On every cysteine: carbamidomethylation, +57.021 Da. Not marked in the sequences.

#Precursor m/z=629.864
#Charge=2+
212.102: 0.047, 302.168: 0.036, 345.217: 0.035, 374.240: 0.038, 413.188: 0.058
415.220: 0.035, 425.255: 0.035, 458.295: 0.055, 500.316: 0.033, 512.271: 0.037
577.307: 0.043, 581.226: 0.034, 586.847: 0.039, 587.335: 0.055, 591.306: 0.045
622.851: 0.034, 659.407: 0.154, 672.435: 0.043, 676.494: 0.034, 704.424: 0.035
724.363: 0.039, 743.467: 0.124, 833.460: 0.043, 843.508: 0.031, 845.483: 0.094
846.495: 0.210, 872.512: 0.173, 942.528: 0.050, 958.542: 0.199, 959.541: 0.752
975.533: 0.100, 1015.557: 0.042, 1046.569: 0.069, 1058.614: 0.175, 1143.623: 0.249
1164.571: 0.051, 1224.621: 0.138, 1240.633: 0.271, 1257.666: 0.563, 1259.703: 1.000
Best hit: SLVSEAK[+86.0368]LTPK
Probability correct: 0.90
Also possible: n/a
Modifications: hydroxyisobutyrylation on K7
Molecular formula: C56H99N13O19
Calculated monoisotopic mass: 1257.7180 Da
Intensity explained: 28%
Neutral mass: 1257.713 Da
Residues the ladder does not order: S1-L2, P10-K11
Assignments: 345.217 [y3] | 415.220 [int. EAK[+86.0368]] | 458.295 [y4] | 672.435 [y5] | 743.467 [y6] | 872.512 [y7] | 942.528 [y8-NH3] | 959.541 [y8] | 1015.557 [b9] | 1058.614 [y9]

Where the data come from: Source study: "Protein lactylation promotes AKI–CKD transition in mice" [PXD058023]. The sample was prepared from Mus musculus. The sample: material: kidney. The protease here was trypsin. Measurements were performed with timsTOF Pro as the instrument. Multiply charged fragments may be listed at their singly charged m/z, since the data were charge-deconvoluted.